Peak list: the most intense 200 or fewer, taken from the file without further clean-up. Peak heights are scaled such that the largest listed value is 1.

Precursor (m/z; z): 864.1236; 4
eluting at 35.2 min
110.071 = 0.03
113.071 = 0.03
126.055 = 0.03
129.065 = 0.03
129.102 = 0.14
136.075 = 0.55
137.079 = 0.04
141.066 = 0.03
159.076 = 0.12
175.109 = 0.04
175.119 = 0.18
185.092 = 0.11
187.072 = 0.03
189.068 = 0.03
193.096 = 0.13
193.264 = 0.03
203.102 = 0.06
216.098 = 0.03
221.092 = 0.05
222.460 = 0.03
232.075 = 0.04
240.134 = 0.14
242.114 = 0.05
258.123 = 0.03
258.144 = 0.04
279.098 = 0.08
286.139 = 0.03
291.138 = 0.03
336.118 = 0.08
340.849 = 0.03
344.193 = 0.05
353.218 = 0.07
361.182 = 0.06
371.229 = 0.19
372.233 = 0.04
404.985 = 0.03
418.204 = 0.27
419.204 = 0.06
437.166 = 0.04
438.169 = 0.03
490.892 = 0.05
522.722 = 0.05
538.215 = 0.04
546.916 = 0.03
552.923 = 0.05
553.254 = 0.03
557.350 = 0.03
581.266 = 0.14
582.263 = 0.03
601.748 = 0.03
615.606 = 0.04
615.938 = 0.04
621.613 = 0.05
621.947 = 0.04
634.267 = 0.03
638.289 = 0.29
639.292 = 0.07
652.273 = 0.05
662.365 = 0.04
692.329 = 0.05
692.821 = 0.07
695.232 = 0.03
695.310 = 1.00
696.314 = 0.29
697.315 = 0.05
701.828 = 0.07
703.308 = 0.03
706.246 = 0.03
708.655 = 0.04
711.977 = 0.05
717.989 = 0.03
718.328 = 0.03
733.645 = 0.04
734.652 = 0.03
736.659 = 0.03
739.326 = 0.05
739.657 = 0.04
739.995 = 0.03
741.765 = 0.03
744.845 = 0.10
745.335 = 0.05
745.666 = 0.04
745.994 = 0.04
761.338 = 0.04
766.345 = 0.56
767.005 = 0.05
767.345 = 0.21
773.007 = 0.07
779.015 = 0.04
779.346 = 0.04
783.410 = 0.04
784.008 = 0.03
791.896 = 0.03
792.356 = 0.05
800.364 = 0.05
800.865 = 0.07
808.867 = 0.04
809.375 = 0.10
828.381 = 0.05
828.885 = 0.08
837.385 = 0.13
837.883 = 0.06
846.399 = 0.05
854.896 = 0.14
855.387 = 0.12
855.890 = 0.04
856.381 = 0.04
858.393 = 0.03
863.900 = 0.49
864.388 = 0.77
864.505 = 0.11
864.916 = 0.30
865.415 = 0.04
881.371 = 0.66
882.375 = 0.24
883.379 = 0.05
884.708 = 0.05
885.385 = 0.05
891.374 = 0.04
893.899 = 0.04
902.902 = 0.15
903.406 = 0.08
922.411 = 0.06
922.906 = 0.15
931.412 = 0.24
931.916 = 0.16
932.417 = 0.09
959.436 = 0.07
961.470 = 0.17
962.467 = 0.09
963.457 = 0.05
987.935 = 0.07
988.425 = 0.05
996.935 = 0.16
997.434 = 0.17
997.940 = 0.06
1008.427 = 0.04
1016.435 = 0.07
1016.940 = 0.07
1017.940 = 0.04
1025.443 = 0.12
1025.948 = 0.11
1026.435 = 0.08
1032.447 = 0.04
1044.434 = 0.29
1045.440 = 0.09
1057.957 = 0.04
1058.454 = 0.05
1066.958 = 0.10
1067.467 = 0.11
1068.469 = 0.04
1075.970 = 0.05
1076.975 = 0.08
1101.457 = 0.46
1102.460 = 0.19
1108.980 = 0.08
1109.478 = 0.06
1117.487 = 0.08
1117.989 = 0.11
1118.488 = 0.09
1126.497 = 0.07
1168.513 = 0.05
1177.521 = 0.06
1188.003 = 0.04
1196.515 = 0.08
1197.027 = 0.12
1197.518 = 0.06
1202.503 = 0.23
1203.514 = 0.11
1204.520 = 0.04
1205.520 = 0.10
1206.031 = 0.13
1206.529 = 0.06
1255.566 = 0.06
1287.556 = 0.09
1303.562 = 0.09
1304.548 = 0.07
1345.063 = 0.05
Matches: {"EKLPGHHDQSSGQSQGMGMGTTTGYDAGGYGGER": "99%"}
Elemental formula: C140H213N45O54S2
Calculated monoisotopic mass: 3452.4746 Da
Mass error: -2.7 ppm
Intensity explained: 66%
Measured neutral mass: 3452.465 Da
Fragment annotation:
| m/z | ion |
|---|---|
| 175.119 | y1 |
| 361.182 | y3 |
| 418.204 | y4 |
| 581.266 | y5 |
| 291.138 | y5^2+ |
| 638.289 | y6 |
| 695.310 | y7 |
| 766.345 | y8 |
| 881.371 | y9 |
| 1044.434 | y10 |
| 522.722 | y10^2+ |
| 1101.457 | y11 |
| 1202.503 | y12 |
| 1303.562 | y13 |
| 652.273 | y13^2+ |
| 258.144 | b2 |
| 371.229 | b3 |
| 662.365 | b6 |
| 744.845 | b14^2+ |
| 808.867 | b15^2+ |
| 837.385 | b16^2+ |
| 902.902 | b17^2+ |
| 931.412 | b18^2+ |
| 996.935 | b19^2+ |
| 1025.443 | b20^2+ |
| 1075.970 | b21^2+ |
| 1126.497 | b22^2+ |
| 1205.520 | b24^2+ |
| 240.134 | b2-18 |
| 353.218 | b3-18 |
| 692.329 | b13-18^2+ |
| 800.364 | b15-17^2+ |
| 828.381 | b16-18^2+ |
| 893.899 | b17-18^2+ |
| 922.411 | b18-18^2+ |
| 922.906 | b18-17^2+ |
| 987.935 | b19-18^2+ |
| 988.425 | b19-17^2+ |
| 1016.435 | b20-18^2+ |
| 1066.958 | b21-18^2+ |
| 1117.487 | b22-18^2+ |
| 1168.513 | b23-17^2+ |
| 1196.515 | b24-18^2+ |
| 129.065 | internal AG |
| 141.066 | internal GT-18 |
| 159.076 | internal GT |
| 175.109 | internal TT-28 |
| 185.092 | internal TT-18 |
| 187.072 | internal DA |
| 189.068 | internal GM |
| 193.096 | internal GY-28 |
| 203.102 | internal TT |
| 216.098 | internal QS |
| 221.092 | internal GY |
| 279.098 | internal YD |
| 336.118 | internal GYD |
| 437.166 | internal TGYD |
| 110.071 | immonium H |
| 136.075 | immonium Y |
| 137.079 | immonium Y 13C |
| 372.233 | b3 13C |
| 419.204 | y4 13C |
| 639.292 | y6 13C |
| 696.314 | y7 13C |
| 697.315 | y7 13C2 |
| 767.345 | y8 13C |
| 800.865 | b15-17^2+ 13C |
| 828.885 | b16-18^2+ 13C |
| 837.883 | b16^2+ 13C |
| 882.375 | y9 13C |
| 883.379 | y9 13C2 |
| 903.406 | b17^2+ 13C |
| 931.916 | b18^2+ 13C |
| 932.417 | b18^2+ 13C2 |
| 997.434 | b19^2+ 13C |
| 997.940 | b19^2+ 13C2 |
| 1016.940 | b20-18^2+ 13C |
| 1025.948 | b20^2+ 13C |
| 1045.440 | y10 13C |
| 1067.467 | b21-18^2+ 13C |
| 1102.460 | y11 13C |
| 1117.989 | b22-18^2+ 13C |
| 1118.488 | b22-18^2+ 13C2 |
| 1197.027 | b24-18^2+ 13C |
| 1203.514 | y12 13C |
| 1204.520 | y12 13C2 |
| 1206.031 | b24^2+ 13C |
| 1206.529 | b24^2+ 13C2 |

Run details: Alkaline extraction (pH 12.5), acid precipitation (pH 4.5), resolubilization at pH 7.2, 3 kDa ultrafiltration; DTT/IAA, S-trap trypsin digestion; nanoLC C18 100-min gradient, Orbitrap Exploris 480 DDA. Digestion protease: trypsin. Setup: Orbitrap Exploris 480, HCD.